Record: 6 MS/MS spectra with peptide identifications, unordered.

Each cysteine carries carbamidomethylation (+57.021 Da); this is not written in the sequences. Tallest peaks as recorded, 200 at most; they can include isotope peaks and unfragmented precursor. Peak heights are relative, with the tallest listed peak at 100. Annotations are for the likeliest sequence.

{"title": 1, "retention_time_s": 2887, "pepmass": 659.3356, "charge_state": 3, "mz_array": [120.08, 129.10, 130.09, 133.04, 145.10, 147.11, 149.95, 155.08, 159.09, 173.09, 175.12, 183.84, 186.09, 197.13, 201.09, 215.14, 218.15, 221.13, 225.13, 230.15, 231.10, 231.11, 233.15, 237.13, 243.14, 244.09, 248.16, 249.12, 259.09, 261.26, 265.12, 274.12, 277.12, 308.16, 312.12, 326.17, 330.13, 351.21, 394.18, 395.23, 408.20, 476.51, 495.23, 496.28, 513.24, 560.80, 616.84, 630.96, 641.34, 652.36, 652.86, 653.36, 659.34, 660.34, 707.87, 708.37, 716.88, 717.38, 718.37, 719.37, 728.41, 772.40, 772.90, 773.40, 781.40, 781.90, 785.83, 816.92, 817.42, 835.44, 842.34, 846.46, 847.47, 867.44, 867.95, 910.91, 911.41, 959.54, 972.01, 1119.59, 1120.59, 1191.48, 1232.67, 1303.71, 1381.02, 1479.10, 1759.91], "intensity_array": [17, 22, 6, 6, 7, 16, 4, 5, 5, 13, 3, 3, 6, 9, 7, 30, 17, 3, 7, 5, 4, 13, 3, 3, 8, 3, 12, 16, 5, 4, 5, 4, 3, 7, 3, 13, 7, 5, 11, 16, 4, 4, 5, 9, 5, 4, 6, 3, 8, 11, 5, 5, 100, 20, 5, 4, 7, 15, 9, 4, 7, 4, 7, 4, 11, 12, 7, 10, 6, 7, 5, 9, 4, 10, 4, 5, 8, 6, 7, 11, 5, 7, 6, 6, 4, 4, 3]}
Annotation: 129.10 y1-18, 130.09 y1-17, 133.04 immonium C(cam), 147.11 y1, 215.14 a2, 218.15 y2, 225.13 b2-18, 243.14 b2, 312.12 int(AEE-18), 326.17 b3-18, 330.13 int(AEE), 616.84 y10^2+, 652.36 y11^2+, 652.86 y11^2+ iso1, 653.36 y11^2+ iso2, 659.34 p^3+, 707.87 y12-18^2+, 708.37 y12-18^2+ iso1, 716.88 y12^2+, 718.37 y6, 719.37 y6 iso1, 772.40 y13-18^2+, 772.90 y13-18^2+ iso1, 773.40 y13-18^2+ iso2, 781.40 y13^2+, 781.90 y13^2+ iso1, 816.92 y14^2+, 817.42 y14^2+ iso1, 846.46 y7, 867.44 y15^2+, 959.54 y8, 1119.59 y9, 1120.59 y9 iso1, 1232.67 y10, 1303.71 y11
Top candidate: ELTAEEALCLKLEEEAK 99%
Modifications: only the fixed ones
Theoretical neutral mass: 1974.9820 Da
Mass error: +1.5 ppm
Explained intensity: 53%
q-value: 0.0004
Source protein: ATP-binding cassette sub-family F member 2 (LOC113499837, A0A7E5W7J7)

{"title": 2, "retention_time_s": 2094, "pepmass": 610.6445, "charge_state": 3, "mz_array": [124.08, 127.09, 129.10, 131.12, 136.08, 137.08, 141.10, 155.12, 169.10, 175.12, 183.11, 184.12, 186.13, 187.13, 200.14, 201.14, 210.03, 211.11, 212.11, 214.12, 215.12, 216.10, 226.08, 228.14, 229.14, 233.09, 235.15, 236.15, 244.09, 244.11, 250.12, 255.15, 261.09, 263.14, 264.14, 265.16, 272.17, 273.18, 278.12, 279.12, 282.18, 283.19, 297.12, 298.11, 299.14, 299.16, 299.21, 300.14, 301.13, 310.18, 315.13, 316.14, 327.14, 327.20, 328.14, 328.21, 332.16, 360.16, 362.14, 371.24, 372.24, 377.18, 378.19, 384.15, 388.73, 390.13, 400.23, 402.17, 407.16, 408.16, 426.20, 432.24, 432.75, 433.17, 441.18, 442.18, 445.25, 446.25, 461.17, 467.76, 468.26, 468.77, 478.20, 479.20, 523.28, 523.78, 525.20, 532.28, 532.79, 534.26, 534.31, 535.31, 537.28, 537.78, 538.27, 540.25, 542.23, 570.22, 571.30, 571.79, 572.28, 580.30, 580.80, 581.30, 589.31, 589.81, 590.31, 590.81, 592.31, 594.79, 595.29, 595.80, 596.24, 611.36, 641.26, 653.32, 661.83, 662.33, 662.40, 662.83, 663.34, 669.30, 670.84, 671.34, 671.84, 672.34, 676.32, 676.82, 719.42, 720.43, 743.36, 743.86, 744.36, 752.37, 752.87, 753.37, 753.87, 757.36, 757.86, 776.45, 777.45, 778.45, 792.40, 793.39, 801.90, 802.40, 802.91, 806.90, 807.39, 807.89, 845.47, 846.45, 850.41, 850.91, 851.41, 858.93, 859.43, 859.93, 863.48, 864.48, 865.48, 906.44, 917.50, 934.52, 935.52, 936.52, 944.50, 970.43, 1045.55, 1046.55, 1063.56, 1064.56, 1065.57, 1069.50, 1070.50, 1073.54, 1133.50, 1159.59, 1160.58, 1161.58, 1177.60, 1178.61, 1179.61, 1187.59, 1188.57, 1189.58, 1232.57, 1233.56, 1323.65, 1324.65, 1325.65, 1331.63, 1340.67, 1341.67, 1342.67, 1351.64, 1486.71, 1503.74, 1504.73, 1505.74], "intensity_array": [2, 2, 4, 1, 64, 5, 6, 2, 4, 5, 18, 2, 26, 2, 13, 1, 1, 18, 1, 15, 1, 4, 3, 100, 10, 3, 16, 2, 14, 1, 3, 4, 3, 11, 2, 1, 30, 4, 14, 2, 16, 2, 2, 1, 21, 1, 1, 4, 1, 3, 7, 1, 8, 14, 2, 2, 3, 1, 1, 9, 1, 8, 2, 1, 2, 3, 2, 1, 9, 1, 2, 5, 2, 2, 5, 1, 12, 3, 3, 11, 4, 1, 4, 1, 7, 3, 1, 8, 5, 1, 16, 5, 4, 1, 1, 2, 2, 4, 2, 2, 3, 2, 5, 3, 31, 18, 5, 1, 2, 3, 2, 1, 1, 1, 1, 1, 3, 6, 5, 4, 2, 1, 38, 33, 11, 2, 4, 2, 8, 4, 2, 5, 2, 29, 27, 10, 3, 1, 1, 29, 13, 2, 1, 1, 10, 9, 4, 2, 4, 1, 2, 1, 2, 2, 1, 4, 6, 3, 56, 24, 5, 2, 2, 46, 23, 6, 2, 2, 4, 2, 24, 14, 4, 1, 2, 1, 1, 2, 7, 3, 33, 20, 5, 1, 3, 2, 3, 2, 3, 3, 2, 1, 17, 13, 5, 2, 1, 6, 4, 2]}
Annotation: 136.08 immonium Y, 137.08 immonium Y iso1, 175.12 y1, 186.13 y3^2+, 200.14 a2, 201.14 a2 iso1, 211.11 b2-17, 212.11 b2-17 iso1, 214.12 int(NV), 215.12 int(NV) iso1, 216.10 int(ASG), 226.08 int(NE-18), 228.14 b2, 229.14 b2 iso1, 235.15 int(VY-28), 236.15 int(VY-28) iso1, 244.09 int(NE), 250.12 int(YN-28), 255.15 y2-17, 263.14 int(VY), 264.14 int(VY) iso1, 272.17 y2, 273.18 y2 iso1, 278.12 int(YN), 279.12 int(YN) iso1, 297.12 int(NEA-18), 299.14 int(YY-28), 299.21 a3, 300.14 int(YY-28) iso1, 310.18 b3-17, 315.13 int(NEA), 316.14 int(NEA) iso1, 327.14 int(YY), 327.20 b3, 328.14 int(YY) iso1, 328.21 b3 iso1, 371.24 y3, 372.24 y3 iso1, 377.18 int(NVY), 378.19 int(NVY) iso1, 388.73 y7^2+, 402.17 int(NEAS), 407.16 int(YNE), 408.16 int(YNE) iso1, 426.20 int(VYY), 432.24 y8^2+, 432.75 y8^2+ iso1, 441.18 int(YYN), 442.18 int(YYN) iso1, 467.76 y9^2+, 468.26 y9^2+ iso1, 468.77 y9^2+ iso2, 478.20 int(YNEA), 479.20 int(YNEA) iso1, 523.28 y10-18^2+, 523.78 y10-18^2+ iso1, 532.28 y10^2+, 532.79 y10^2+ iso1, 534.31 y4, 535.31 y4 iso1, 540.25 int(NVYY), 570.22 int(YYNE), 580.30 y11-18^2+, 580.80 y11-17^2+, 581.30 y11-17^2+ iso1, 589.31 y11^2+, 589.81 y11^2+ iso1, 590.31 y11^2+ iso2, 590.81 y11^2+ iso3, 661.83 y12-18^2+, 662.33 y12-17^2+, 662.40 y5, 662.83 y12-17^2+ iso1, 670.84 y12^2+, 671.34 y12^2+ iso1, 671.84 y12^2+ iso2, 672.34 y12^2+ iso3, 719.42 y6, 720.43 y6 iso1, 743.36 y13-18^2+, 743.86 y13-17^2+, 744.36 y13-17^2+ iso1, 752.37 y13^2+, 752.87 y13^2+ iso1, 753.37 y13^2+ iso2, 753.87 y13^2+ iso3, 776.45 y7, 777.45 y7 iso1, 778.45 y7 iso2, 793.39 y14-17^2+, 801.90 y14^2+, 802.40 y14^2+ iso1, 802.91 y14^2+ iso2, 845.47 y8-18, 846.45 y8-17, 850.41 y15-17^2+, 850.91 y15-17^2+ iso1, 851.41 y15-17^2+ iso2, 858.93 y15^2+, 859.43 y15^2+ iso1, 859.93 y15^2+ iso2, 863.48 y8, 864.48 y8 iso1, 865.48 y8 iso2, 917.50 y9-17, 934.52 y9, 935.52 y9 iso1, 936.52 y9 iso2, 1045.55 y10-18, 1046.55 y10-18 iso1, 1063.56 y10, 1064.56 y10 iso1, 1065.57 y10 iso2, 1159.59 y11-18, 1160.58 y11-17, 1161.58 y11-17 iso1, 1177.60 y11, 1178.61 y11 iso1, 1179.61 y11 iso2, 1323.65 y12-17, 1324.65 y12-17 iso1, 1325.65 y12-17 iso2, 1340.67 y12, 1341.67 y12 iso1, 1342.67 y12 iso2, 1486.71 y13-17, 1503.74 y13, 1504.73 y13 iso1, 1505.74 y13 iso2
Top candidate: INVYYNEASGGKYVPR 99%
Modifications: none
Theoretical neutral mass: 1828.9108 Da
Mass error: +0.5 ppm
Explained intensity: 87%
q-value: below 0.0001

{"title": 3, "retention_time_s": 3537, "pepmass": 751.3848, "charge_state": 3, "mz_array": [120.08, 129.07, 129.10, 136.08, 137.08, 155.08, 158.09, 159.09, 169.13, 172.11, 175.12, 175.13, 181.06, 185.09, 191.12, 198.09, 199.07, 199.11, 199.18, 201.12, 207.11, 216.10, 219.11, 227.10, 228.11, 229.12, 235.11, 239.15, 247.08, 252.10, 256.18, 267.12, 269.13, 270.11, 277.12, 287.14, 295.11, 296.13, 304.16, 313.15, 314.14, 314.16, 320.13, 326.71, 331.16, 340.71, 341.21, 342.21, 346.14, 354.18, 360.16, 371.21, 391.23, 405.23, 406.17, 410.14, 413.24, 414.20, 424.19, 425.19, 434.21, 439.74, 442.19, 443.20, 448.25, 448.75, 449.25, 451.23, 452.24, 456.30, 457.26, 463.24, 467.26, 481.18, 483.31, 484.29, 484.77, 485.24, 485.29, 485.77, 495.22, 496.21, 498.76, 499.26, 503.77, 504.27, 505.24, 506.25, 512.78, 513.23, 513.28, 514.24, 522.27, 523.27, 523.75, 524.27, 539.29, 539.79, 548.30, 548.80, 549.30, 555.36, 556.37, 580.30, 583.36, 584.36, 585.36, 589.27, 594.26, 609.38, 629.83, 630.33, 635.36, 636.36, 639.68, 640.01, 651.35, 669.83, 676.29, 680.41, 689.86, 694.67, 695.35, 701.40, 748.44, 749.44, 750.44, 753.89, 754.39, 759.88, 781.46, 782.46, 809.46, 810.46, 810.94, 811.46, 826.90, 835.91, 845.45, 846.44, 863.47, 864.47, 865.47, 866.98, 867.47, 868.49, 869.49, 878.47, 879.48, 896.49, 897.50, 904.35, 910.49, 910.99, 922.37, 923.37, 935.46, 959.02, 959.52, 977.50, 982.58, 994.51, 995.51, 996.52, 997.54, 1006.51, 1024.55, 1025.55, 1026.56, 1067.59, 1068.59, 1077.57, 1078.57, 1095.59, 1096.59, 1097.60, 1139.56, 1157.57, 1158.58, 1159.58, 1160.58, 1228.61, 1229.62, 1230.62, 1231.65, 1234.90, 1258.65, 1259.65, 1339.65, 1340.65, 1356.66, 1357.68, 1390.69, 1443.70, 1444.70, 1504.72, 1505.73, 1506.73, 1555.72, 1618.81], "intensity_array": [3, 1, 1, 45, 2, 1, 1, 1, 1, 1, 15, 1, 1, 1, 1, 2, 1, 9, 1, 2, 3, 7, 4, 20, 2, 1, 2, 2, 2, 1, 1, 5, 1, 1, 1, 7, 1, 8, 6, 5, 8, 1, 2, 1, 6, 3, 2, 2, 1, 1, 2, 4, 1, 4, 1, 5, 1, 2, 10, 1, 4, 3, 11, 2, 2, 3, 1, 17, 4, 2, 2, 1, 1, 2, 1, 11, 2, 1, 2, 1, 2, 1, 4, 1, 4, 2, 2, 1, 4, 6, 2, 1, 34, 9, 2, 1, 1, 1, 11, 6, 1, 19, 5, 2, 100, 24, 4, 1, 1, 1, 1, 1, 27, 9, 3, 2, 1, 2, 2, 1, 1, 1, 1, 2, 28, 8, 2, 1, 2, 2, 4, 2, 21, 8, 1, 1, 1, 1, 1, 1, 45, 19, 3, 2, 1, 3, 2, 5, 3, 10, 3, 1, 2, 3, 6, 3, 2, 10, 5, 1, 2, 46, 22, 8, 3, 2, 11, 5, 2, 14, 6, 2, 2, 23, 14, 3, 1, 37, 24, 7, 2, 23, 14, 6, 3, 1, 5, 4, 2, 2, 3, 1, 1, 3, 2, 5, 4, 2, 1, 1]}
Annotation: 120.08 immonium F, 136.08 immonium Y, 137.08 immonium Y iso1, 158.09 y1-17, 175.12 y1, 191.12 int(AF-28), 198.09 int(SQ-18), 199.11 int(PE-28), 201.12 int(DL-28), 207.11 int(AY-28), 216.10 int(SQ), 219.11 int(AF), 227.10 int(PE), 228.11 int(PE) iso1, 229.12 int(DL), 235.11 int(AY), 239.15 b2-17, 247.08 int(MD), 256.18 b2, 267.12 int(YM-28), 277.12 int(FE), 287.14 y2-17, 295.11 int(YM), 296.13 int(PES-18), 304.16 y2, 314.14 int(PES), 340.71 b6^2+, 341.21 b6^2+ iso1, 342.21 int(DLL), 354.18 b3-17, 360.16 int(MDL), 371.21 b3, 405.23 b7^2+, 410.14 int(YMD), 413.24 int(DLLA), 434.21 y3-17, 439.74 b8-18^2+, 442.19 int(PESQ), 443.20 int(PESQ) iso1, 448.75 b8^2+, 449.25 b8^2+ iso1, 451.23 y3, 452.24 y3 iso1, 456.30 a4, 467.26 b4-17, 481.18 int(AYMD), 484.29 b4, 485.29 b4 iso1, 503.77 b9-18^2+, 504.27 b9-18^2+ iso1, 505.24 y4-17, 506.25 y4-17 iso1, 512.78 b9^2+, 513.23 int(PESQA), 513.28 b9^2+ iso1, 514.24 int(PESQA) iso1, 522.27 y4, 523.27 y4 iso1, 524.27 y4 iso2, 539.29 b10-18^2+, 539.79 b10-18^2+ iso1, 548.30 b10^2+, 548.80 b10^2+ iso1, 549.30 b10^2+ iso2, 555.36 a5, 556.37 a5 iso1, 583.36 b5, 584.36 b5 iso1, 585.36 b5 iso2, 629.83 b11^2+, 630.33 b11^2+ iso1, 635.36 y5, 636.36 y5 iso1, 669.83 y11-18^2+, 676.29 int(PESQAY), 680.41 b6, 695.35 b12^2+, 748.44 y6, 749.44 y6 iso1, 750.44 y6 iso2, 781.46 a7, 782.46 a7 iso1, 809.46 b7, 810.46 b7 iso1, 811.46 b7 iso2, 845.45 y7-18, 846.44 y7-17, 863.47 y7, 864.47 y7 iso1, 865.47 y7 iso2, 868.49 a8, 869.49 a8 iso1, 878.47 b8-18, 879.48 b8-18 iso1, 896.49 b8, 897.50 b8 iso1, 994.51 y8, 995.51 y8 iso1, 996.52 y8 iso2, 1024.55 b9, 1025.55 b9 iso1, 1026.56 b9 iso2, 1067.59 a10, 1068.59 a10 iso1, 1077.57 b10-18, 1078.57 b10-18 iso1, 1095.59 b10, 1096.59 b10 iso1, 1097.60 b10 iso2, 1139.56 y9-18, 1157.57 y9, 1158.58 y9 iso1, 1159.58 y9 iso2, 1160.58 y9 iso3, 1228.61 y10, 1229.62 y10 iso1, 1230.62 y10 iso2, 1258.65 b11, 1259.65 b11 iso1, 1339.65 y11-17, 1340.65 y11-17 iso1, 1356.66 y11, 1357.68 y11 iso1, 1443.70 y12, 1444.70 y12 iso1, 1504.72 b13, 1505.73 b13 iso1, 1506.73 b13 iso2, 1555.72 y13-17
Top candidate: VRDLVPESQAYMDLLAFER 99%
Modifications: none
Theoretical neutral mass: 2251.1307 Da
Mass error: +0.8 ppm
Explained intensity: 88%
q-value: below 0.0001
Source protein: Brahma-associated protein of 60 kDa isoform X1 (LOC113508807, A0A7E5X4V9)

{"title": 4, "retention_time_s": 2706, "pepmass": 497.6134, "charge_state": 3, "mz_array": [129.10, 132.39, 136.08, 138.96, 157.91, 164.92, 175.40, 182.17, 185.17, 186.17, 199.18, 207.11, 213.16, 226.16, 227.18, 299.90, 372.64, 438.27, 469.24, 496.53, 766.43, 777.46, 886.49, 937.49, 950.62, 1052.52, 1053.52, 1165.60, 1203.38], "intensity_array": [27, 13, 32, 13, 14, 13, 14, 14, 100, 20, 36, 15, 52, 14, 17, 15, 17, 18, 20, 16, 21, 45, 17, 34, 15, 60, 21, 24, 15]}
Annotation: 129.10 y1-18, 136.08 immonium Y, 185.17 a2, 186.17 a2 iso1, 199.18 int(LL-28), 213.16 b2, 227.18 int(LL), 438.27 y3, 469.24 y7^2+, 777.46 y6, 937.49 y7, 1052.52 y8, 1053.52 y8 iso1, 1165.60 y9
Top candidate: IVLLDCPLEYKK 99%
Modifications: only the fixed ones
Theoretical neutral mass: 1489.8214 Da
Mass error: -2.1 ppm
Explained intensity: 69%
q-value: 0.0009
Source protein: T-complex protein 1 subunit gamma (LOC113503333, A0A7E5WJN2)

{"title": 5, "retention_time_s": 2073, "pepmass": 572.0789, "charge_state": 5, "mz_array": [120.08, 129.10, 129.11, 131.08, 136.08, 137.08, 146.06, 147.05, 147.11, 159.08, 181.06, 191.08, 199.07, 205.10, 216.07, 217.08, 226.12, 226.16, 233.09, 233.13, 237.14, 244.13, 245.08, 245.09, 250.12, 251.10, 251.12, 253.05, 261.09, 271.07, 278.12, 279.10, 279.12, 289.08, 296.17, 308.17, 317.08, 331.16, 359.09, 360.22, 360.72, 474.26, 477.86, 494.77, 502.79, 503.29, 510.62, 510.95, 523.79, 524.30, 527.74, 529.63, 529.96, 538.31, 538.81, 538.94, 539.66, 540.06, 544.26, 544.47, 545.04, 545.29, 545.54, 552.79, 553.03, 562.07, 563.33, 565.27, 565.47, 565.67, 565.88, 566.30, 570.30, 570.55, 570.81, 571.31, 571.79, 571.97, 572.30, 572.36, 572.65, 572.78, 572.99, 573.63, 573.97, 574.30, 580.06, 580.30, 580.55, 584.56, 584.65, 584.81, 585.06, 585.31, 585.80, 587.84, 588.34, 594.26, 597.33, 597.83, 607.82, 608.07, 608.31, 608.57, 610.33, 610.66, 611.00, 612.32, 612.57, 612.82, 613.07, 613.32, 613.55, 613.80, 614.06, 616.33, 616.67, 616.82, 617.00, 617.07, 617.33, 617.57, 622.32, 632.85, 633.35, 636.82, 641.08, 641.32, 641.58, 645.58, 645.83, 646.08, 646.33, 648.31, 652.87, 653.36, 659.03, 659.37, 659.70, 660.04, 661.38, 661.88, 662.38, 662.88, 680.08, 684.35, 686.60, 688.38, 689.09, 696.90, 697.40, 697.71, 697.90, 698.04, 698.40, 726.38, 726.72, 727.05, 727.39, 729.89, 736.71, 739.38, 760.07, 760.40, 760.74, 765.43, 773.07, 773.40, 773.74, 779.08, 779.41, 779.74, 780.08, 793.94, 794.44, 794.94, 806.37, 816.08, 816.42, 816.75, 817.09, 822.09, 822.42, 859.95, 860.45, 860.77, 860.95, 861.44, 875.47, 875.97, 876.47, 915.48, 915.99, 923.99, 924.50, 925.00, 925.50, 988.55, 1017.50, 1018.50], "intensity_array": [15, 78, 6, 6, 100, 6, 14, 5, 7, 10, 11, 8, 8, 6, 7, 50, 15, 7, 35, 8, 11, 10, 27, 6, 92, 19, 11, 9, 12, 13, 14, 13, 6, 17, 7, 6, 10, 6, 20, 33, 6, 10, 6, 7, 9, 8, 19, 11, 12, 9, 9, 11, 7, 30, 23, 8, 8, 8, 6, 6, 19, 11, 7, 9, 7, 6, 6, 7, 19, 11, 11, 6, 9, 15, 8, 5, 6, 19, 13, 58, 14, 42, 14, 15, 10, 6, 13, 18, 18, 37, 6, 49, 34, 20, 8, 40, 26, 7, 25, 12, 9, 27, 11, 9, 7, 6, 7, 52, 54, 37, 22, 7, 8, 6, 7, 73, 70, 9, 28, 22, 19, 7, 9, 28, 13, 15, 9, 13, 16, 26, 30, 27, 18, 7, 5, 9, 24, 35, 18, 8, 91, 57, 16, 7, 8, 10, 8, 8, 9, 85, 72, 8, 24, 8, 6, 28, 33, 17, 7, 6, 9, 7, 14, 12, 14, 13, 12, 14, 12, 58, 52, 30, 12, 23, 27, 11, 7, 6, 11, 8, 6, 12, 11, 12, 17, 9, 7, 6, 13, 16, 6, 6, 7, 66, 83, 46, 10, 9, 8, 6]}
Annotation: 120.08 immonium F, 129.10 y1-18, 136.08 immonium Y, 137.08 immonium Y iso1, 147.11 y1, 250.12 a2, 251.12 a2 iso1, 261.09 b2-17, 278.12 b2, 279.12 b2 iso1, 331.16 int(SDK), 360.22 y5^2+, 360.72 y5^2+ iso1, 502.79 y8^2+, 503.29 y8^2+ iso1, 510.62 y13^3+, 510.95 y13^3+ iso1, 529.63 y14^3+, 529.96 y14^3+ iso1, 538.31 y9^2+, 538.81 y9^2+ iso1, 563.33 y4, 587.84 y10^2+, 588.34 y10^2+ iso1, 616.33 y16^3+, 616.67 y16^3+ iso1, 617.00 y16^3+ iso2, 659.03 y17^3+, 659.37 y17^3+ iso1, 659.70 y17^3+ iso2, 660.04 y17^3+ iso3, 661.38 y11^2+, 661.88 y11^2+ iso1, 662.38 y11^2+ iso2, 662.88 y11^2+ iso3, 688.38 y12-17^2+, 696.90 y12^2+, 697.40 y12^2+ iso1, 697.90 y12^2+ iso2, 698.40 y12^2+ iso3, 726.38 y19^3+, 726.72 y19^3+ iso1, 727.05 y19^3+ iso2, 727.39 y19^3+ iso3, 760.07 y20^3+, 760.40 y20^3+ iso1, 760.74 y20^3+ iso2, 765.43 y13^2+, 779.08 y21^3+, 779.41 y21^3+ iso1, 779.74 y21^3+ iso2, 780.08 y21^3+ iso3, 793.94 y14^2+, 794.44 y14^2+ iso1, 794.94 y14^2+ iso2, 822.09 y22^3+, 822.42 y22^3+ iso1, 875.47 y15^2+, 875.97 y15^2+ iso1, 876.47 y15^2+ iso2, 915.48 y16-17^2+, 915.99 y16-17^2+ iso1, 923.99 y16^2+, 924.50 y16^2+ iso1, 925.00 y16^2+ iso2, 925.50 y16^2+ iso3
Top candidate: NYDEGTSDKPYGHAFVAGIDRYPRK 99%
Modifications: none
Theoretical neutral mass: 2855.3627 Da
Mass error: -1.6 ppm
Explained intensity: 50%
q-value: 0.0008
Source protein: 60S ribosomal protein L27 (LOC113502118, A0A7E5WF28)

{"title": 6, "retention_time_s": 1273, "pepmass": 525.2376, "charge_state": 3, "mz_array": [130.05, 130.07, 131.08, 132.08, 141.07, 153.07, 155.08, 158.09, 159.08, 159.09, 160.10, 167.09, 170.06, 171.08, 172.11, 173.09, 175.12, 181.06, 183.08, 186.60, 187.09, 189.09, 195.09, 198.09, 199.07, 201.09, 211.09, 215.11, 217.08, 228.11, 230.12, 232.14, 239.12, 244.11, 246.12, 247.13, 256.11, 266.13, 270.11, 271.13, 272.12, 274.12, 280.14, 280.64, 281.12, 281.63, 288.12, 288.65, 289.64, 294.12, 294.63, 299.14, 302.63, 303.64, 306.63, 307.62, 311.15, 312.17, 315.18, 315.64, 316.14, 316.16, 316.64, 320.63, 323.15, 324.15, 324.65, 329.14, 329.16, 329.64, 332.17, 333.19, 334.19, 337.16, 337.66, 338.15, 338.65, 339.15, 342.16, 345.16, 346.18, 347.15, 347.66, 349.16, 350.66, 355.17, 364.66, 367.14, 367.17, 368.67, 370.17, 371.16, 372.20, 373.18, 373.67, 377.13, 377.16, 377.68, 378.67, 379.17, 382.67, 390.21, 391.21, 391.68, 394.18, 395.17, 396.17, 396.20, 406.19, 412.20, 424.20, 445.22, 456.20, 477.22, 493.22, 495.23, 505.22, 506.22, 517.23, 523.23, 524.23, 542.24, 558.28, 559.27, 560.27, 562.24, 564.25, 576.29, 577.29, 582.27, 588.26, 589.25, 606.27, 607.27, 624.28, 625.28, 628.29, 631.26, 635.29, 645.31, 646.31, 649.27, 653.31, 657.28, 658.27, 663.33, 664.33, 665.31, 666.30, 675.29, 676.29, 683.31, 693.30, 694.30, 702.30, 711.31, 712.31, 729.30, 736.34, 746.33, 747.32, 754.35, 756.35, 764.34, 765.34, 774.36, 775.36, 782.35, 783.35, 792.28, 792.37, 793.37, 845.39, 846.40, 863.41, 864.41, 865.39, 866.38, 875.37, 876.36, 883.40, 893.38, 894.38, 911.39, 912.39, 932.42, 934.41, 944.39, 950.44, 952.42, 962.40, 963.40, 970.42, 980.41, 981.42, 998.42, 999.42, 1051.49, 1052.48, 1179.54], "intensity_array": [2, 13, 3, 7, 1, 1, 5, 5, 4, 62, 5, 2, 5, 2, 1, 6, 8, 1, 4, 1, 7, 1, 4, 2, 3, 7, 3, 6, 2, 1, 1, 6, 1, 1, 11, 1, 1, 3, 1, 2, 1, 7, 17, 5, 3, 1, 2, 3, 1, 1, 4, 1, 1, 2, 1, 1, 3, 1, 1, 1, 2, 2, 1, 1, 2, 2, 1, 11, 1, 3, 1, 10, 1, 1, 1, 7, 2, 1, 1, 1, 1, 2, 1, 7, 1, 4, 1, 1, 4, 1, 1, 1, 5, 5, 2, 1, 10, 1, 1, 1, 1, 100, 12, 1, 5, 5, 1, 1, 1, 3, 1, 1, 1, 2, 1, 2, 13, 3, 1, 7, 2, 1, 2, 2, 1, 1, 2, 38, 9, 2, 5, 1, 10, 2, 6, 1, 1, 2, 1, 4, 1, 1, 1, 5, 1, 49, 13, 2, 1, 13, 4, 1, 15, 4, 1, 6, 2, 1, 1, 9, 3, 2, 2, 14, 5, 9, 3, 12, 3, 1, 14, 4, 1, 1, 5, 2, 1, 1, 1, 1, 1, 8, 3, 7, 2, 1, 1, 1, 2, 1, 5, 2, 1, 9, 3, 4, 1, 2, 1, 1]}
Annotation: 131.08 int(SA-28), 141.07 int(SA-18), 158.09 y1-17, 159.08 int(SA), 159.09 immonium W, 160.10 immonium W iso1, 167.09 int(GH-28), 171.08 int(TS-18), 173.09 a2, 175.12 y1, 183.08 b2-18, 186.60 y4-18^2+, 189.09 int(TS), 195.09 int(GH), 198.09 b4^2+, 199.07 int(ES-18), 201.09 b2, 215.11 y2-17, 217.08 int(ES), 230.12 a3, 232.14 y2, 244.11 int(WG), 246.12 int(SW-28), 247.13 int(SW-28) iso1, 256.11 int(SW-18), 266.13 int(HQ), 270.11 int(SAE-18), 274.12 int(SW), 280.14 y5-17^2+, 280.64 y5-17^2+ iso1, 288.12 int(SAE), 288.65 y5^2+, 303.64 b6-18^2+, 315.18 y3-18, 316.16 y3-17, 323.15 int(GHQ), 332.17 y6^2+, 333.19 y3, 334.19 y3 iso1, 345.16 int(WGT), 347.15 b7-18^2+, 347.66 b7-18^2+ iso1, 367.17 a4, 372.20 y4-18, 373.18 y4-17, 377.16 b4-18, 382.67 b8-18^2+, 390.21 y4, 391.21 y4 iso1, 391.68 b8^2+, 394.18 int(AGHQ), 395.17 b4, 396.17 b4 iso1, 424.20 int(GHQT), 456.20 b9^2+, 495.23 a5, 505.22 b5-18, 506.22 b5-18 iso1, 523.23 b5, 524.23 b5 iso1, 558.28 y5-18, 559.27 y5-17, 560.27 y5-17 iso1, 576.29 y5, 577.29 y5 iso1, 606.27 b6-18, 607.27 b6-18 iso1, 624.28 b6, 625.28 b6 iso1, 645.31 y6-18, 663.33 y6, 664.33 y6 iso1, 683.31 a7, 693.30 b7-18, 694.30 b7-18 iso1, 711.31 b7, 712.31 b7 iso1, 754.35 a8, 764.34 b8-18, 765.34 b8-18 iso1, 774.36 y7-18, 775.36 y7-18 iso1, 782.35 b8, 783.35 b8 iso1, 792.37 y7, 793.37 y7 iso1, 845.39 y8-18, 846.40 y8-18 iso1, 863.41 y8, 864.41 y8 iso1, 883.40 a9, 893.38 b9-18, 894.38 b9-18 iso1, 911.39 b9, 932.42 y9-18, 950.44 y9, 980.41 b10-18, 981.42 b10-18 iso1, 998.42 b10, 999.42 b10 iso1, 1051.49 y10, 1052.48 y10 iso1, 1179.54 y11
Top candidate: EAGHQTSAESWGTGR 99%
Modifications: none
Theoretical neutral mass: 1572.6917 Da
Mass error: -0.5 ppm
Explained intensity: 76%
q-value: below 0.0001
Source protein: 60S ribosomal protein L4 (LOC113508986, A0A7E5X5U8)

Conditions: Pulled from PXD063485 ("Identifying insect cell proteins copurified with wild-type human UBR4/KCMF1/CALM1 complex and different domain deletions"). Sample: Trichoplusia ni. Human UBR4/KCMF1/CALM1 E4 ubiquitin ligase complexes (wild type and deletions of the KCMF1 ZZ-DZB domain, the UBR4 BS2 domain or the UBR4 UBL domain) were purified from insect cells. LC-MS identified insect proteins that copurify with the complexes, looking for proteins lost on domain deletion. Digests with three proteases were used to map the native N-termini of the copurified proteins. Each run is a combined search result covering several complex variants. Sample conditions: strain: High Five cells; material: purified recombinant human UBR4/KCMF1/CALM1 complex with copurified insect proteins; extract: HisTrap affinity and size-exclusion purification. Digested with trypsin. Which instrument and fragmentation? Orbitrap Exploris 480 and HCD.